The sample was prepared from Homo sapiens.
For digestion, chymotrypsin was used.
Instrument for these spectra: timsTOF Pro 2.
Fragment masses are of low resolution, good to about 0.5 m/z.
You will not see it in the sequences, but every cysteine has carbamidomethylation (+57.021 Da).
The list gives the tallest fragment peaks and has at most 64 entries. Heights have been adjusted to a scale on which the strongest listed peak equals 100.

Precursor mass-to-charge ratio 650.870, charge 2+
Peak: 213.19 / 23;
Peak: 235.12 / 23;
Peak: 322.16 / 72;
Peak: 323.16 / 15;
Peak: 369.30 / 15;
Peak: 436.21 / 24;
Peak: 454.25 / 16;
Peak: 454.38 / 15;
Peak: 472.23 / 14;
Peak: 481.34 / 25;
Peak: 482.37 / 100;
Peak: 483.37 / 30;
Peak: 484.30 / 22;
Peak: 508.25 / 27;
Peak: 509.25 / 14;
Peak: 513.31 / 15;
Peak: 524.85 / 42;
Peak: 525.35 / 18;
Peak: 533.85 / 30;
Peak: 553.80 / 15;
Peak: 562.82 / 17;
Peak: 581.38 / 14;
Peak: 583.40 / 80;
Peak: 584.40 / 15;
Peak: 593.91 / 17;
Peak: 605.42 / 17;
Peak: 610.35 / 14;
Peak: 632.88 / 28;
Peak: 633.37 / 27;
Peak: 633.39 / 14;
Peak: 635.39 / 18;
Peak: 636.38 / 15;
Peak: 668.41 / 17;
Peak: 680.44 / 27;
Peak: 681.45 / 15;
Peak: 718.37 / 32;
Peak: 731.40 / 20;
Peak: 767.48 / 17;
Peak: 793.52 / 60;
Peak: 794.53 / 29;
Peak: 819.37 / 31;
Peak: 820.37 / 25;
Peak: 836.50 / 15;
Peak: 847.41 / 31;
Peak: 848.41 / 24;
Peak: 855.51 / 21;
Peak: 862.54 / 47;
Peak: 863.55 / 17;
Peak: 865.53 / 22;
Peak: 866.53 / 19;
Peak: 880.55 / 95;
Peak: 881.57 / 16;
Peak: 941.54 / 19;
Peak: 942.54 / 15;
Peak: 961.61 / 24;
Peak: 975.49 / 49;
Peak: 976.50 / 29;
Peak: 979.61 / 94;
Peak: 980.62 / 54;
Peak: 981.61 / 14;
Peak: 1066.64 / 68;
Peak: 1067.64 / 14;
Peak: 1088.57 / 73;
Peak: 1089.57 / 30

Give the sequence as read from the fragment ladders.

Precursor: m/z 650.870; charge: 2+; neutral mass: 1299.725 Da.

y series (read from the C-terminus; start 19.018, water plus a proton):
y2 235.12: +216.10 = perhaps D + T, or E + S (order unknown)
y3 322.16: +87.04 = S
y? 508.25: +186.09 = perhaps W, or A + D, or E + G, or S + V (order unknown)
y? 718.37: +210.12 = perhaps L/I + P (order unknown)
y? 847.41: +129.04 = E
y? 975.49: +128.08 = K/Q
y? 1088.57: +113.08 = L/I
How far from the last y ion to MH+? 212.16 = perhaps D + P, or L/I + V (order unknown)

b ladder, starting at 1.007 for a proton, read from the N-terminus:
b2 213.19: +212.18 = perhaps D + P, or L/I + V (order unknown)
b4 454.25: +241.06 = perhaps K/Q + L/I (order unknown)
b5 583.40: +129.15 = E
b6 680.44: +97.04 = P
b7 793.52: +113.08 = L/I
b8 880.55: +87.03 = S
b9 979.61: +99.06 = V
b10 1066.64: +87.03 = S
Remaining mass between the last b ion and MH+ - H2O: 216.08 = perhaps D + T, or E + S (order unknown)

Putting the steps together: <gap 212.18>L(K/Q)EPLSVS<gap 216.10>. This is not a full sequence. Leu and Ile weigh the same, so both are written L.

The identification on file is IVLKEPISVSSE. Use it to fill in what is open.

- IV: calculated 212.152, observed 212.18
- SE: calculated 216.075, observed 216.10
The whole peptide comes to 1299.729 Da, against 1299.725 measured.

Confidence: 0.99
Identified fragments:
b2 213.19
y2 235.12
y3 322.16
b4 454.25
y5 508.25
b5 583.40
b5 isotope 584.40
b6 680.44
b6 isotope 681.45
y7 718.37
b7 793.52
b7 isotope 794.53
y8 847.41
b8-H2O 862.54
b8 880.55
b8 isotope 881.57
b9-H2O 961.61
y9 975.49
y9 isotope 976.50
b9 979.61
b9 isotope 980.62
b10 1066.64
b10 isotope 1067.64
y10 1088.57
y10 isotope 1089.57